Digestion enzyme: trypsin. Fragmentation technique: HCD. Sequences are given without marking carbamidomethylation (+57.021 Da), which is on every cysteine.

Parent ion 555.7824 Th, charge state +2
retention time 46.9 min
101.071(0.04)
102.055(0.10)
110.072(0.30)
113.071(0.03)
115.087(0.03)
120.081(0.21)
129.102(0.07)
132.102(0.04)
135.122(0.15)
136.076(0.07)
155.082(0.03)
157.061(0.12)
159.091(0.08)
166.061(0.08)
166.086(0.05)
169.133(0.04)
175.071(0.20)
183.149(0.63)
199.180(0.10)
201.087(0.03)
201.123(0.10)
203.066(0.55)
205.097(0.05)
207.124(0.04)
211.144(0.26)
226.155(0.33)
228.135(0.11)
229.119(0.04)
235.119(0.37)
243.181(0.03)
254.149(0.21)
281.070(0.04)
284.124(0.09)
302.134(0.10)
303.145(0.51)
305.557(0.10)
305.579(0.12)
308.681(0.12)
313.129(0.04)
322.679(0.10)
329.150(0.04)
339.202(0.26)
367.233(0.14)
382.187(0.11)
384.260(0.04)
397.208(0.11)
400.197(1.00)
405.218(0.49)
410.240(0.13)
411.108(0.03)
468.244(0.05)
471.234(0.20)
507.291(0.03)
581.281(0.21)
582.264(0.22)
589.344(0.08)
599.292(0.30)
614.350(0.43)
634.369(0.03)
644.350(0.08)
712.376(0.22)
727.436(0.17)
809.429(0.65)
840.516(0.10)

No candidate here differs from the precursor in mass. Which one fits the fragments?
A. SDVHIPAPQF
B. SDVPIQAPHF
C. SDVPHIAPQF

Best fit: B
Matched fragment ions of the b and y series: 5 for A, 10 for B and 6 for C.

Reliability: very high, 99%
Annotation: 101.071: imm. Q, 110.072: imm. H, 120.081: imm. F, 166.086: y1, 175.071: a2, 183.149: PI-CO internal, 203.066: b2, 207.124: PH-CO internal, 211.144: PI internal, 235.119: PH internal, 284.124: b3-H2O, 302.134: b3, 303.145: y2, 339.202: PIQ internal, 382.187: y3-H2O, 400.197: y3, 405.218: y7 2+, 410.240: PIQA internal, 471.234: y4, 507.291: PIQAP internal, 582.264: y5-NH3, 599.292: y5, 644.350: PIQAPH internal, 712.376: y6, 809.429: y7